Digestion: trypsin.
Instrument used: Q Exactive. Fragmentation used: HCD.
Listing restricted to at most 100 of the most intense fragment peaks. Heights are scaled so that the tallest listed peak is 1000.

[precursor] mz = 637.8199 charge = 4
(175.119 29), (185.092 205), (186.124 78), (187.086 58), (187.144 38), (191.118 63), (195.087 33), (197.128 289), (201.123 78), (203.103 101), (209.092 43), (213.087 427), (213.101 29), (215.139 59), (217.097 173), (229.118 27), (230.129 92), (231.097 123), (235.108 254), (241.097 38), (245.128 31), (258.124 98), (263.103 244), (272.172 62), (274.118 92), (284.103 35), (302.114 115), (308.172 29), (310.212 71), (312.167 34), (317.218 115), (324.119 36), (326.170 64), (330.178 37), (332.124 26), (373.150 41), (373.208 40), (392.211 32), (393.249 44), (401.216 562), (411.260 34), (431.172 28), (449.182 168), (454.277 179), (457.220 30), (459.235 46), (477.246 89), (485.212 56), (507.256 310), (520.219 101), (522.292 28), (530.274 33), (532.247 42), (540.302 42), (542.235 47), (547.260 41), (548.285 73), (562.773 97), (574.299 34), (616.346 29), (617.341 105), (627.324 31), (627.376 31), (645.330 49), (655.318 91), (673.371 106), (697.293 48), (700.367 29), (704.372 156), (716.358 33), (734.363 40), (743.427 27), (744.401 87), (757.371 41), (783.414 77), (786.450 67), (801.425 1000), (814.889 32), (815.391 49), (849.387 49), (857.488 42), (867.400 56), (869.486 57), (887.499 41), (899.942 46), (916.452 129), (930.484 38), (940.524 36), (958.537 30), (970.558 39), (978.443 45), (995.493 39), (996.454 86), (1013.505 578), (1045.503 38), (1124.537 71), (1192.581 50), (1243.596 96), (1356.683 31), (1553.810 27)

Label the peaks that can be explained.
y3 +GLK: 317.218
y4 +H: 454.277
y5 +Y: 617.341
y6 +S: 704.372
y7 +P: 801.425
y7²⁺: 401.216
y8 +D: 916.452
y9 +P: 1013.505
y9²⁺: 507.256
y11 +TE: 1243.596
y12 +L: 1356.683
b2 +FD: 263.103
b3 +W: 449.182
b4 +A: 520.219
b8: 849.387
b9 +F: 996.454
b10²⁺ +P: 547.260
b11 +V: 1192.581
y7-H2O: 783.414
y7-H2O²⁺: 392.211
y9-H2O: 995.493
y10-H2O: 1124.537
y10-H2O²⁺: 562.773
b3-H2O: 431.172
b9-H2O: 978.443
a2: 235.108
int. PS: 185.092
int. GK: 186.124
int. LT-CO: 187.144
int. HG: 195.087
int. PV: 197.128
int. TE-CO: 203.103
int. PD: 213.087
int. LT: 215.139
int. WA-CO: 230.129
int. TE: 231.097
int. FP: 245.128
int. WA: 258.124
int. DW-CO: 274.118
int. DW: 302.114
int. HGL: 308.172
int. PVL: 310.212
int. GSGK: 330.178
int. DWA: 373.150
int. PVLT: 411.260
int. PSYH: 485.212
int. PVLTE: 540.302
int. PSYHG: 542.235
int. PSYHGL: 655.318
int. PDPSYH: 697.293

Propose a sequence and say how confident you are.
FDWAGSGKFPVLTEPDPSYHGLK
Confidence: very high, 99%

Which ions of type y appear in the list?
y3, y4, y5, y6, y7, y8, y9, y11 and y12.

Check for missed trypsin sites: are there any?
1, C-terminal to K8.